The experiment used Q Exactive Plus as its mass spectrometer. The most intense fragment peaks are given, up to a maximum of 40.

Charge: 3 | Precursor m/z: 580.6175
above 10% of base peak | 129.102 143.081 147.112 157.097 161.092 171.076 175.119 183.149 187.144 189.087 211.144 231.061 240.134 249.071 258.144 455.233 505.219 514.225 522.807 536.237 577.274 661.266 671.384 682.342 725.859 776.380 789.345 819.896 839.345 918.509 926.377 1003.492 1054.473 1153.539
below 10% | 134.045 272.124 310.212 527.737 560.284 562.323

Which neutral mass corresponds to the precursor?
Applying (m/z − 1.00728) × 3 yields 1738.831 Da.

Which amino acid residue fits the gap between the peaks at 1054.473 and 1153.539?
A difference of 99.066 is observed; it matches valine (V), residue mass 99.068.

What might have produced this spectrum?
TSTSPIVKSFNRNEC[+57.0215] (confidence 0.99)

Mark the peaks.
y11^2: 682.34
a2: 161.09
y7: 926.38
b2: 189.09
y13^2: 776.38
y8: 1054.47
y12^2: 725.86
y6: 839.35
int PI-CO: 183.15
y9: 1153.54
int PI: 211.14
b2-H2O: 171.08
y14^2: 819.90
y9^2: 577.27
b3-H2O: 272.12
int PIV: 310.21
y8^2: 527.74

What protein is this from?
Immunoglobulin kappa constant (Igkc, P01837), residues 93 to 107.